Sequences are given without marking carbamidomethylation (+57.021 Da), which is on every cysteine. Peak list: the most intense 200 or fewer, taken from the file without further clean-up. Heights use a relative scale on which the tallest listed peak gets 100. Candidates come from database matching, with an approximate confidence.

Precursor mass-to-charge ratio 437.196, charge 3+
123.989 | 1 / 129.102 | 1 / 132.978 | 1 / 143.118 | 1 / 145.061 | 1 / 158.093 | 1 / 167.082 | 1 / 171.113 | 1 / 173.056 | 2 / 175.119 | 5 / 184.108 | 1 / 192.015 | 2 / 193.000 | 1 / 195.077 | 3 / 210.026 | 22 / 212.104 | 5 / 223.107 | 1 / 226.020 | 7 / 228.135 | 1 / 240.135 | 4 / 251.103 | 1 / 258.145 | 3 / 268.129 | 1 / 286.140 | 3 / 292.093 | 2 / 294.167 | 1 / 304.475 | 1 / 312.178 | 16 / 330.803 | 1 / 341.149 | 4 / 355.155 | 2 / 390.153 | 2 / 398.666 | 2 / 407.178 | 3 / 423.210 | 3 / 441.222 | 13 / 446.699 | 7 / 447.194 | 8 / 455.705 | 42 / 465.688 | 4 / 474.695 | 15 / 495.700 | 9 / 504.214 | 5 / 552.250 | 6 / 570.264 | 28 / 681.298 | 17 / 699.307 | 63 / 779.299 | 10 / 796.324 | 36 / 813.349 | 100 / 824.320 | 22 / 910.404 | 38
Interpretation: DGLNPNEEEHR
ID confidence: 99%
Mods: none
Calculated mass: 1308.5695 Da
Explained intensity: 79%
Cleavages seen: 9 of 10
Species: Homo sapiens
Peptide ends: one end was not made by the enzyme
Residues whose order the peaks leave open: D1-G2
Labelled peaks: int. GL-28 (143.118); a2 (145.061); y1-17 (158.093); int. GL (171.113); b2 (173.056); y1 (175.119); int. NP-28 (184.108); int. NP (212.104); int. LN (228.135); a3 (258.145); b3-18 (268.129); b3 (286.140); y2-18 (294.167); y2 (312.178); y5-18(2+) (341.149); y6-17(2+) (398.666); y6(2+) (407.178); y3-18 (423.210); y3 (441.222); y7-18(2+) (446.699); y7-17(2+) (447.194); y7(2+) (455.705); y8-17(2+) (504.214); y4-18 (552.250); y4 (570.264); y5-18 (681.298); y5 (699.307); y6-17 (796.324); y6 (813.349); y7 (910.404)

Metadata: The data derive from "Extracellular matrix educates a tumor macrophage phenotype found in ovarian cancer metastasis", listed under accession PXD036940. Species of origin: Homo sapiens. The peptides result from digestion with trypsin. Measurements were performed with Q Exactive as the instrument.